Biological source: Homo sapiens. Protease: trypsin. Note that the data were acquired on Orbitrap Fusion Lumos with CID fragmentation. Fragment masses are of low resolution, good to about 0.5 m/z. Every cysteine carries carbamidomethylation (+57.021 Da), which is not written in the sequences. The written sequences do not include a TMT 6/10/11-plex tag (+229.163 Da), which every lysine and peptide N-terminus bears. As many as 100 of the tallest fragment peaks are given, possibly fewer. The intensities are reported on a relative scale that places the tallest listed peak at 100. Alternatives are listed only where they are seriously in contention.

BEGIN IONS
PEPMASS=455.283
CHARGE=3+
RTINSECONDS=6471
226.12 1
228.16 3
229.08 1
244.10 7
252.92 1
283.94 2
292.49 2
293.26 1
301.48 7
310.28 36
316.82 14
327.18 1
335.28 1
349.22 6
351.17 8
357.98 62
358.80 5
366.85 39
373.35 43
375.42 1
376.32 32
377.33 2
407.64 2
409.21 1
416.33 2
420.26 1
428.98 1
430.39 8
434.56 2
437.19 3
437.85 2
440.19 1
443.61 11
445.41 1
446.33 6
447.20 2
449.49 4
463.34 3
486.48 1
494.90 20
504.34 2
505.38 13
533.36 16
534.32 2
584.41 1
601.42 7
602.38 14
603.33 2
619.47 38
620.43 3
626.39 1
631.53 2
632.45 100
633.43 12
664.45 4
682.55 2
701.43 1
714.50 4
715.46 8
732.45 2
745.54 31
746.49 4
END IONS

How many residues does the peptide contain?
7 residues long.

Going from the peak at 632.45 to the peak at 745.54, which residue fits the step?
Gap: 113.09 | Match: leucine or isoleucine (L/I) | Residue mass: 113.08

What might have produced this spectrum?
IEFLQQK
Assignment confidence: 0.99

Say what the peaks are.
| m/z | ion |
|---|---|
| 632.45 | y3 |
| 357.98 | b4-H2O²⁺ |
| 373.35 | y4²⁺ |
| 366.85 | b4²⁺ |
| 619.47 | b3 |
| 376.32 | y1 |
| 745.54 | y4 |
| 494.90 | b6²⁺ |
| 316.82 | y3²⁺ |
| 602.38 | b3-NH3 |
| 633.43 | y3 iso1 |
| 601.42 | b3-H2O |
| 714.50 | b4-H2O |
| 746.49 | y4 iso1 |
| 620.43 | b3 iso1 |
| 732.45 | b4 |
| 377.33 | y1 iso1 |
| 603.33 | b3-NH3 iso1 |

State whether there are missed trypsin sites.
Missed sites: 0.